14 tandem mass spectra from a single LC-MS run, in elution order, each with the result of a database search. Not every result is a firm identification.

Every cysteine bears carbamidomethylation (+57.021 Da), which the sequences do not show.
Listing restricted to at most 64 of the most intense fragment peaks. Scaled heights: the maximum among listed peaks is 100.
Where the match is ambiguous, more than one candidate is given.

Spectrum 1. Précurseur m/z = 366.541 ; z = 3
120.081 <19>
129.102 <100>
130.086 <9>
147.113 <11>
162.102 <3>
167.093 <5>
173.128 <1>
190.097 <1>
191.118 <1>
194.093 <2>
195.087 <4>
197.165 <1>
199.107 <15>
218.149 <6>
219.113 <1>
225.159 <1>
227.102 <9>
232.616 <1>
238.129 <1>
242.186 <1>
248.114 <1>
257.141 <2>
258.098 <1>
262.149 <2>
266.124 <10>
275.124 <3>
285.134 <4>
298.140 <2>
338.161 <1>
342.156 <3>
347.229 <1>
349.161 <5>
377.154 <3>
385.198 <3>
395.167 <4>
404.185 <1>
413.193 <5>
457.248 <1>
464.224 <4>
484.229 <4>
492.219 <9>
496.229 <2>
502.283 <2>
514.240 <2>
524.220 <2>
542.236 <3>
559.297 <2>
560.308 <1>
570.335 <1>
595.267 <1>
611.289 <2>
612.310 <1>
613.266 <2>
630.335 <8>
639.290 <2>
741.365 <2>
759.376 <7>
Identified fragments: y1 (147.113) | y2 (218.149) | y5 (559.297) | y6 (630.335) | y7 (759.376) | b2 (242.186) | y1-18 (129.102) | y1-17 (130.086) | y7-18 (741.365) | b2-17 (225.159) | int. AGH (266.124) | int. PEA (298.140) | int. GHF (342.156) | int. EAGH (395.167) | int. AGHF (413.193) | int. PEAGH (492.219) | int. PEAGHF (639.290) | imm(F) (120.081)
Proposed sequence: LKPEAGHFAK (very strong)
Elemental formula: C51H80N14O13
Explained intensity: 66%
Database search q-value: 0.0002
Peptide ends: one end was not made by the enzyme
Residues the ladder does not order: L1-K2, G6-F8

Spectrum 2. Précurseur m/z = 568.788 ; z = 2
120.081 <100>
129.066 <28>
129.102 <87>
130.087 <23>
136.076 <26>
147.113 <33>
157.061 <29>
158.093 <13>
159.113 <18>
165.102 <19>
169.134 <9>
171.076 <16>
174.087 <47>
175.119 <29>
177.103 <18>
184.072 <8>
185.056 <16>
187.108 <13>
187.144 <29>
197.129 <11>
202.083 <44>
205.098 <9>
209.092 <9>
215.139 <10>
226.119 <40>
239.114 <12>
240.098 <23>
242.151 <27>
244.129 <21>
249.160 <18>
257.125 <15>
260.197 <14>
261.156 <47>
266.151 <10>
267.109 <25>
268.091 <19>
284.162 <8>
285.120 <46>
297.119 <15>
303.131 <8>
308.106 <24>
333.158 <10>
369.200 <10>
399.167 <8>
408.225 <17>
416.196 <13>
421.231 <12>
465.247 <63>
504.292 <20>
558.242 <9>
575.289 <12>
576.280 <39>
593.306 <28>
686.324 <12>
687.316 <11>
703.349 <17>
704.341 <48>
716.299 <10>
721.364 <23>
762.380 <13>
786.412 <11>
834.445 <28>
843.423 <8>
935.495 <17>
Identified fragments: y1 (147.113) | y2 (261.156) | y3 (408.225) | y4 (465.247) | y5 (593.306) | y6 (721.364) | y7 (834.445) | y8 (935.495) | b2 (202.083) | b3 (303.131) | y1-18 (129.102) | y1-17 (130.087) | y2-17 (244.129) | y5-17 (576.280) | y6-17 (704.341) | b2-18 (184.072) | b2-17 (185.056) | b3-18 (285.120) | a2 (174.087) | int. GF-28 (177.103) | int. TL-28 (187.144) | int. TL-18 (197.129) | int. GF (205.098) | int. TL (215.139) | int. LQ (242.151) | int. QQ (257.125) | int. QGF (333.158) | imm(F) (120.081)
Proposed sequence: NSTLQQGFNK (very strong)
Elemental formula: C48H77N15O17
Explained intensity: 60%
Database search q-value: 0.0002
Residues the ladder does not order: N1-S2

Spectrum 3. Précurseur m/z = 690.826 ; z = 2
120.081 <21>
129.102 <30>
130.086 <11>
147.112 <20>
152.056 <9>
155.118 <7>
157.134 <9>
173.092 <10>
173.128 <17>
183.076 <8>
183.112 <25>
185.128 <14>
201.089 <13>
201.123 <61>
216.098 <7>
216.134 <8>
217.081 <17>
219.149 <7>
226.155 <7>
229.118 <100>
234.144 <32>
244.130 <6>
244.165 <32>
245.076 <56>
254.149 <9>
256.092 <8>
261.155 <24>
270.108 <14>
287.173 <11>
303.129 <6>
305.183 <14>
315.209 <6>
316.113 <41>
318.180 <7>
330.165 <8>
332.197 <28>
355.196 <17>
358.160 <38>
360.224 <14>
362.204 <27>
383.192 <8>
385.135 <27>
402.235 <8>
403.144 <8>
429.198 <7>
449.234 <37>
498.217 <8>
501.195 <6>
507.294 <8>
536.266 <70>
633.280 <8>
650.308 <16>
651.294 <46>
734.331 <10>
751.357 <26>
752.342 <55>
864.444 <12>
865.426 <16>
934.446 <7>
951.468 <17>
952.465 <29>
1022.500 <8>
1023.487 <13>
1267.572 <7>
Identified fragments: y1 (147.112) | y2 (234.144) | y3 (305.183) | y4 (362.204) | y5 (449.234) | y6 (536.266) | y7 (651.294) | y8 (752.342) | y9 (865.426) | y10 (952.465) | y11 (1023.487) | y13 (1267.572) | b2 (229.118) | b3 (358.160) | b4 (429.198) | y1-18 (129.102) | y1-17 (130.086) | y2-18 (216.134) | y3-18 (287.173) | y7-18 (633.280) | y8-18 (734.331) | y10-18 (934.446) | b5-18 (498.217) | a2 (201.123) | a3 (330.165) | int. SGA (216.098) | int. TN[Deamidated] (217.081) | int. DE (245.076) | int. SSGA (303.129) | int. DEA (316.113) | int. DEAS (403.144)
Proposed sequence: IDEASLTN[Deamidated]SSGASK (very strong)
Elemental formula: C55H93N15O26
Explained intensity: 64%
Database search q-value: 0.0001
Residues the ladder does not order: none

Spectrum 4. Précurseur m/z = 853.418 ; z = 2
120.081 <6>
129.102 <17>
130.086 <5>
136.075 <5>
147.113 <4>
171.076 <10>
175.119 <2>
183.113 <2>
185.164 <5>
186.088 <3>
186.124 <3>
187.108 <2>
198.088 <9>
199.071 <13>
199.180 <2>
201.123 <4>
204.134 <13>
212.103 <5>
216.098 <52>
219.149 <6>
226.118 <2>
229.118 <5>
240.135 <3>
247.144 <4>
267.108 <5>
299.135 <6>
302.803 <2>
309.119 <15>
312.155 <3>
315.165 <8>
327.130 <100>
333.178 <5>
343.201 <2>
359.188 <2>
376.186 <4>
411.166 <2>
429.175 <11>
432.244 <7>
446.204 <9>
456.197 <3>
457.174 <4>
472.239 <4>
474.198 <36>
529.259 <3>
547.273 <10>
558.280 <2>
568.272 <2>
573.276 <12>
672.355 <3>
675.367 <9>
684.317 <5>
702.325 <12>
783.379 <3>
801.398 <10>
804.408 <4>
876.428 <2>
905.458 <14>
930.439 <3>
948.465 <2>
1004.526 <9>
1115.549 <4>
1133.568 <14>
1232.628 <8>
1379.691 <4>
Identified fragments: y1 (147.113) | y2 (204.134) | y3 (333.178) | y4 (432.244) | y5 (547.273) | y6 (675.367) | y7 (804.408) | y8 (905.458) | y9 (1004.526) | y10 (1133.568) | y11 (1232.628) | b2 (199.071) | b3 (327.130) | b4 (474.198) | y1-18 (129.102) | y1-17 (130.086) | y2-18 (186.124) | y2-17 (187.108) | y3-18 (315.165) | y5-18 (529.259) | y10-18 (1115.549) | y10-18^2 (558.280) | b3-18 (309.119) | b4-17 (457.174) | a2 (171.076) | a3 (299.135) | a4 (446.204) | int. VT-18 (183.113) | int. GQ (186.088) | int. VT (201.123) | int. FV-28 (219.149) | int. VE (229.118) | int. FV (247.144) | int. FVE (376.186) | int. EKDV (472.239) | imm(F) (120.081)
Proposed sequence: [Delta:H(2)C(2)]-DGQFVEVTEKDVEGK (strong)
Explained intensity: 68%
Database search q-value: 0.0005
Residues the ladder does not order: D1-G2

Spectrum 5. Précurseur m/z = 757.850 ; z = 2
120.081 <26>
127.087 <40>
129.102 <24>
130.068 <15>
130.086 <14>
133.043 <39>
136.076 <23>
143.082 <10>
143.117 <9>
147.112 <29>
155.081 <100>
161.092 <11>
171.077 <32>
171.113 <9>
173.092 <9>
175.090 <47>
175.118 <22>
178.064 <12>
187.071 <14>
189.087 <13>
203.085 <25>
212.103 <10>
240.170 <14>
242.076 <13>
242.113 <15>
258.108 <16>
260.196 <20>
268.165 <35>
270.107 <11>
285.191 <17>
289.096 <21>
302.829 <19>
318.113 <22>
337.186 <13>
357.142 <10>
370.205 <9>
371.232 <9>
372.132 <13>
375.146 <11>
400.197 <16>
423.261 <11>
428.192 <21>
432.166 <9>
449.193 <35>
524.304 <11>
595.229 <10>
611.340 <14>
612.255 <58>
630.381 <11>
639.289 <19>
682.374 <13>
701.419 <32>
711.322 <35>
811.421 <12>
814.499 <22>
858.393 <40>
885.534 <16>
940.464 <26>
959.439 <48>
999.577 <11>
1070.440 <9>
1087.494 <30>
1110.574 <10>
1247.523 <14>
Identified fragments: y1 (147.112) | y2 (260.196) | y3 (423.261) | y4 (524.304) | y5 (611.340) | y6 (682.374) | y7 (811.421) | y8 (940.464) | y10 (1110.574) | b2 (203.085) | b3 (318.113) | y1-18 (129.102) | y1-17 (130.086) | a2 (175.090) | imm(Y) (136.076)
Proposed sequence: MADSGIEEASTYLK (strong)
Elemental formula: C64H103N15O25S
Explained intensity: 23%
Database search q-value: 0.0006
Residues the ladder does not order: M1-A2, G5-I6

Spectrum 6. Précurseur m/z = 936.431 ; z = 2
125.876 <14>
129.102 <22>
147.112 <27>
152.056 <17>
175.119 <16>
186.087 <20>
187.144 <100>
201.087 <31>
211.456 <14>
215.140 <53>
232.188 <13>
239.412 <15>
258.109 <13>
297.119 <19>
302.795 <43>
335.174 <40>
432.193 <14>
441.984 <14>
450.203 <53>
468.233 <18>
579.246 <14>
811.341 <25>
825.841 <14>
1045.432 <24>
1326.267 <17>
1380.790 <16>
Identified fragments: y1 (147.112) | y3 (335.174) | y4 (450.203) | y5 (579.246) | y7 (811.341) | y9 (1045.432) | b2 (215.140) | y1-18 (129.102) | y4-18 (432.193) | a2 (187.144) | int. GQ (186.087) | int. AE (201.087) | int. AEG (258.109)
Proposed sequence: TLAEGQQVSFTMEN[Deamidated]GMK (strong)
Elemental formula: C78H126N20O29S2
Explained intensity: 66%
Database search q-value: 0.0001
Residues the ladder does not order: T1-L2, A3-V8, S9-F10, T11-M12, G15-M16

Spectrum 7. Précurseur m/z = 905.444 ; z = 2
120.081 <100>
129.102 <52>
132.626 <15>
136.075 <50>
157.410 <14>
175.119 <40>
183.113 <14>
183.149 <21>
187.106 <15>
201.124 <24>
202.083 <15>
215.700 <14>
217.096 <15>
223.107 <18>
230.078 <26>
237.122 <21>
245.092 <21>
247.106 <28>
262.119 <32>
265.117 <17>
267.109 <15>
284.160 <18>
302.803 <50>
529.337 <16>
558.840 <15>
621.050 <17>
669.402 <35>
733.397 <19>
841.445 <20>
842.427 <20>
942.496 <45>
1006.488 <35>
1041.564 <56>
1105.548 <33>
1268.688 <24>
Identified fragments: y1 (175.119) | y5 (529.337) | y7 (733.397) | y10 (1006.488) | y11 (1105.548) | b2 (262.119) | y7-64 (669.402) | y9-64 (841.445) | y10-64 (942.496) | y11-64 (1041.564) | y14-64 (1268.688) | b2-17 (245.092) | imm(F) (120.081)
Proposed sequence: FNTN[Deamidated]GGIVTGDGM[Oxidation]GIALR (moderate)

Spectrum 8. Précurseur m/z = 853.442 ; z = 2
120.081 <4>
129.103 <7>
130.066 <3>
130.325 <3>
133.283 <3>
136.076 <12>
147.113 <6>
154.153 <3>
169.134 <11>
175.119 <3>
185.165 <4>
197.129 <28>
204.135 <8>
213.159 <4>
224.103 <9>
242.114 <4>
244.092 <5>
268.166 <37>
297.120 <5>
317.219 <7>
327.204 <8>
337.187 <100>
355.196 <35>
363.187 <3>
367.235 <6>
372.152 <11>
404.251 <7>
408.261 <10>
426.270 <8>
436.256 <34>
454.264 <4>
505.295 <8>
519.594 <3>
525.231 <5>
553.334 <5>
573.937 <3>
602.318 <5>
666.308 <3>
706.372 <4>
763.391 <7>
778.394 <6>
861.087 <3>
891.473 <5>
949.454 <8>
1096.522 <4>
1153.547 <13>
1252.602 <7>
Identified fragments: y1 (147.113) | y2 (204.135) | y3 (317.219) | y4 (404.251) | y5 (505.295) | y7 (706.372) | y8 (763.391) | y10 (949.454) | y11 (1096.522) | y12 (1153.547) | y13 (1252.602) | b2 (197.129) | b3 (268.166) | b4 (355.196) | b5 (454.264) | b6 (553.334) | y1-18 (129.103) | y6-17 (602.318) | b4-18 (337.187) | b5-18 (436.256) | a2 (169.134) | a4 (327.204) | a5 (426.270) | int. ADG (244.092) | imm(F) (120.081)
Proposed sequence: [Delta:H(2)C(2)]-LGASVVGFADGSNTSLGK (strong)
Explained intensity: 77%
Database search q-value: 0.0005
Residues the ladder does not order: L1-G2, A9-D10, S12-N13

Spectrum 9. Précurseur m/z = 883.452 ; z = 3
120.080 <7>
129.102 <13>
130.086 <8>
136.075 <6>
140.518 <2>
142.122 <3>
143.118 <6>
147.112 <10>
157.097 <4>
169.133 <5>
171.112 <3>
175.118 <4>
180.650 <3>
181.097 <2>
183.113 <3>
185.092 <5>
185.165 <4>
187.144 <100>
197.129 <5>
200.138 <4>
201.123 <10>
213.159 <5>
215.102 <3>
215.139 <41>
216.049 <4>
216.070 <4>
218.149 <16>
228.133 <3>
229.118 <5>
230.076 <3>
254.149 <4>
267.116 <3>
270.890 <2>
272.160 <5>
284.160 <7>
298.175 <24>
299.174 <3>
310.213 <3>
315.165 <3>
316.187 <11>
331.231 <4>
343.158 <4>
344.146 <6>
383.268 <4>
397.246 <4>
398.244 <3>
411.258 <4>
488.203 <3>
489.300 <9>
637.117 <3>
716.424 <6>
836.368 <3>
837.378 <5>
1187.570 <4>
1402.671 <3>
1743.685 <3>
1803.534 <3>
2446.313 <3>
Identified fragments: y1 (147.112) | y2 (218.149) | y3 (331.231) | y5 (489.300) | y7 (716.424) | b2 (215.139) | b3 (316.187) | y1-18 (129.102) | y1-17 (130.086) | y2-18 (200.138) | y2-17 (201.123) | b2-18 (197.129) | b3-18 (298.175) | b4-18 (411.258) | b12-18 (1187.570) | a2 (187.144) | int. GI-28 (143.118) | int. GI (171.112) | int. VI-28 (185.165) | int. VI (213.159) | int. NL (228.133) | int. EV (229.118) | int. DN (230.076) | int. LGT-18 (254.149) | int. LGT (272.160) | int. IDN (343.158) | int. DEV (344.146)
Proposed sequence: TLTISDN[Deamidated]GIGMTRDEVIDNLGTIAK (strong)
Elemental formula: C111H190N30O42S
Explained intensity: 74%
Residues the ladder does not order: T1-L2, I4-D18, N19-L20, G21-T22

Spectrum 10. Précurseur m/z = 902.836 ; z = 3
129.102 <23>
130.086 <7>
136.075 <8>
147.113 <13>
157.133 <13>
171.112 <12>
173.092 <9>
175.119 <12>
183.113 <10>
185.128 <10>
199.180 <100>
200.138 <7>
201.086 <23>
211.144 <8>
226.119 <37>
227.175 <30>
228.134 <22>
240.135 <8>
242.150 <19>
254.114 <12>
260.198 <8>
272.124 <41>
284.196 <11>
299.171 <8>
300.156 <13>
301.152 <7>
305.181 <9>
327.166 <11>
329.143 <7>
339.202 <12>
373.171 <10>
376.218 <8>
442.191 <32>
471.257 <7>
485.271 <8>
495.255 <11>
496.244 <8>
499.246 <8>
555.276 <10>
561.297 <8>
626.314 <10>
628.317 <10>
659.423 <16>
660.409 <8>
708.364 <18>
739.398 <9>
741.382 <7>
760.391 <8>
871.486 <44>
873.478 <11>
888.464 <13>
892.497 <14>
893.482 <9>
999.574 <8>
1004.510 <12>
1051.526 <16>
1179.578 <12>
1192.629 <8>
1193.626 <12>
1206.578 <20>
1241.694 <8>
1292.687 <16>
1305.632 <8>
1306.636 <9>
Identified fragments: y1 (147.113) | y2 (260.198) | y8 (871.486) | y9 (999.574) | y11 (1241.694) | b2 (227.175) | b3 (284.196) | y1-18 (129.102) | y1-17 (130.086) | a2 (199.180) | int. DIA (300.156) | int. PQT (327.166) | int. IGSD (373.171) | int. DPQT (442.191) | int. PQTDI (555.276) | int. PQTDIA (626.314)
Proposed sequence: LIGSDPQTDIALLQIEKPNN[Deamidated]LTAIK (weak); LIGSDPQTDIALLQIEKPN[Deamidated]NLTAIK (weak)

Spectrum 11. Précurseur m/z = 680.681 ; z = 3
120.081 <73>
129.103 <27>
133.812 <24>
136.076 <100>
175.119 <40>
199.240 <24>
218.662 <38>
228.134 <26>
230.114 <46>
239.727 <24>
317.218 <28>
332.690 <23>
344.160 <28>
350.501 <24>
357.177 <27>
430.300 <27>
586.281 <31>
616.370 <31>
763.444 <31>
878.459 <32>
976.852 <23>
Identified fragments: y3 (317.218) | y4 (430.300) | y6 (616.370) | y7 (763.444) | y8 (878.459) | b2 (230.114) | b3 (344.160) | b5 (586.281) | y1-18 (129.103) | int. NI (228.134) | int. NIE (357.177) | imm(F) (120.081) | imm(Y) (136.076)
Proposed sequence: TQNIELTAQYDFADLGIK (strong)
Elemental formula: C91H142N22O31
Explained intensity: 70%
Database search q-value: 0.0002
Residues the ladder does not order: T1-Q2, I4-E5, L6-Y10, A13-D14, G16-K18

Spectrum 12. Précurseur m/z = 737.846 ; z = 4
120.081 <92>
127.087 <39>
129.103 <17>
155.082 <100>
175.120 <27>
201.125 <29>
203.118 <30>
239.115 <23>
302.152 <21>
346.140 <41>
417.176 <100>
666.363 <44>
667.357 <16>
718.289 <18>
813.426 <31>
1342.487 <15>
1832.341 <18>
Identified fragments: y1 (175.120) | y6 (666.363) | y7 (813.426) | b2 (155.082) | b3 (302.152) | b4 (417.176) | a2 (127.087) | int. TH (239.115) | imm(F) (120.081)
Proposed sequence: [Delta:H(2)C(2)]-AGFDIQAVFTHTDDPNENHFFSSVAR (weak)

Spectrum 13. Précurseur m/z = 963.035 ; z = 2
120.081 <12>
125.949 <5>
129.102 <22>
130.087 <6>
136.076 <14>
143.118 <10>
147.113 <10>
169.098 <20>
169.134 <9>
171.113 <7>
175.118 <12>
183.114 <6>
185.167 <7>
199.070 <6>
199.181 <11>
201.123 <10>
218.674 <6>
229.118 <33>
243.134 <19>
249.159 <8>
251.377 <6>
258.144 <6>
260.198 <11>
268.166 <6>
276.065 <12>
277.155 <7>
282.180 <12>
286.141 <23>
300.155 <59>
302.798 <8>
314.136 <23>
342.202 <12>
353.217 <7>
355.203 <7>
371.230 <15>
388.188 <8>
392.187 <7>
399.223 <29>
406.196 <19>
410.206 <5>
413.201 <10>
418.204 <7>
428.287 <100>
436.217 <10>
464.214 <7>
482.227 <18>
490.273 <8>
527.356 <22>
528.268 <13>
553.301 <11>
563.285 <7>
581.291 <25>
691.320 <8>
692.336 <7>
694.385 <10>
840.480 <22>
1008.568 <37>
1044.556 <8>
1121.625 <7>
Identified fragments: y1 (147.113) | y2 (260.198) | y4 (428.287) | y5 (527.356) | y8 (840.480) | y10 (1008.568) | b2 (229.118) | b3 (300.155) | b4 (399.223) | y1-18 (129.102) | y1-17 (130.087) | a2 (201.123) | a4 (371.230) | int. AV-28 (143.118) | int. PA (169.098) | int. AV (171.113) | int. IE (243.134) | int. YL-28 (249.159) | int. VPA (268.166) | int. YL (277.155) | int. LPA (282.180) | int. DAV (286.141) | int. PTD (314.136) | int. VIE (342.202) | int. IEY-18 (388.188) | int. IEY (406.196) | int. PTDV (413.201) | int. PAPTD (482.227) | int. PAPTDV (581.291) | imm(Y) (136.076)
Proposed sequence: LDAVIEYLPAPTDVPAIK (very strong)
Elemental formula: C90H145N19O27
Explained intensity: 73%
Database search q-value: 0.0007
Peptide ends: one end was not made by the enzyme
Residues the ladder does not order: L1-D2, I5-L8, P9-A10, P11-D13, P15-A16

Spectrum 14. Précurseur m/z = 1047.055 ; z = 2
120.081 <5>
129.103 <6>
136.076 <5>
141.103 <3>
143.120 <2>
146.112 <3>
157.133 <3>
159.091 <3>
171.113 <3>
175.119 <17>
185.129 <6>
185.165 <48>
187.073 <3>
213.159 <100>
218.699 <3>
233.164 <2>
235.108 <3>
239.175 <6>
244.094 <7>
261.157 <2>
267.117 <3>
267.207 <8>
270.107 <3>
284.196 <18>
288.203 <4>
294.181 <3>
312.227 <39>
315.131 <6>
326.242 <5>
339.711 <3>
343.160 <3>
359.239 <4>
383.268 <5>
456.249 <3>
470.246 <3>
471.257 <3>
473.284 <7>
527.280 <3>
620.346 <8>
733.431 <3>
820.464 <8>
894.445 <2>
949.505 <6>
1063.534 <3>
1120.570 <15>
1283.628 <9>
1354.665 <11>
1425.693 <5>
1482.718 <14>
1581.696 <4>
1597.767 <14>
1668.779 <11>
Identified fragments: y1 (175.119) | y2 (288.203) | y3 (359.239) | y4 (473.284) | y5 (620.346) | y6 (733.431) | y7 (820.464) | y8 (949.505) | y9 (1063.534) | y10 (1120.570) | y11 (1283.628) | y12 (1354.665) | y13 (1425.693) | y14 (1482.718) | y15 (1597.767) | y16 (1668.779) | b2 (213.159) | b3 (312.227) | y4-17 (456.249) | a2 (185.165) | int. IA-28 (157.133) | int. IA (185.129) | int. LF-28 (233.164) | int. AY (235.108) | int. NE (244.094) | int. LF (261.157) | int. VIA (284.196) | int. AN[Deamidated]GA (315.131) | int. LVI (326.242) | imm(F) (120.081) | imm(Y) (136.076)
Proposed sequence: VLVIAN[Deamidated]GAAYGNESLFNALR (strong)
Elemental formula: C94H149N25O29
Explained intensity: 84%
Residues the ladder does not order: V1-L2

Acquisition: The study covers Candida albicans and Proteus mirabilis HI4320. Sample conditions: strain: HI4320; medium: KBM cell culture medium; treatment: none (unconditioned medium); time: 5 h. Protein cleavage by trypsin. Measurements were performed with Q Exactive HF as the instrument.